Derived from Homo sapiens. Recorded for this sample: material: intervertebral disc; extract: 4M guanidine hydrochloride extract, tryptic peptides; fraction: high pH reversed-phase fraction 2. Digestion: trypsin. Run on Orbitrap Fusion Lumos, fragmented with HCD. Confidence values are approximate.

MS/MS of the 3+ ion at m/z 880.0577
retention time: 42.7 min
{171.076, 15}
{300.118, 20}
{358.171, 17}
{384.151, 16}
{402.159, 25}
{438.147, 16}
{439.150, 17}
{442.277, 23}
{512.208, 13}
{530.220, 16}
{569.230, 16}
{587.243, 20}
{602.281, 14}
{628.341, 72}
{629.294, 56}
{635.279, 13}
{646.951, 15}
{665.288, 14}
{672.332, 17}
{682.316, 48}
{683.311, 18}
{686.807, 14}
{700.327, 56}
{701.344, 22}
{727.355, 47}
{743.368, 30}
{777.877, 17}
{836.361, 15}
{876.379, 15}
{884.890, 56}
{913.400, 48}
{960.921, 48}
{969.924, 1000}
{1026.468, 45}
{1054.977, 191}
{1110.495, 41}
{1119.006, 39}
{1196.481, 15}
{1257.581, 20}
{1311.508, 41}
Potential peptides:
1) GDTGAQGLP(+15.99)GPP(+15.99)GEDGERGDDGEIGPR | toss-up, 40%
Ion assignments:
m/z 171.076: int P(+15.99)G
m/z 300.118: int P(+15.99)GE
m/z 358.171: int TGAQ
m/z 384.151: b5-H2O
m/z 402.159: b5
m/z 442.277: y4
m/z 512.208: b6-H2O
m/z 530.220: b6
m/z 569.230: b7-H2O
m/z 587.243: b7
m/z 628.341: y6
m/z 629.294: y12^2
m/z 672.332: a8
m/z 682.316: b8-H2O
m/z 686.807: y13^2
m/z 700.327: b8
m/z 743.368: y7
m/z 836.361: y16^2
m/z 876.379: y17-NH3^2
m/z 884.890: y17^2
m/z 913.400: y18^2
m/z 960.921: y19-H2O^2
m/z 969.924: y19^2
m/z 1026.468: y20^2
m/z 1054.977: y21^2
m/z 1110.495: y22-NH3^2
m/z 1119.006: y22^2
m/z 1257.581: y12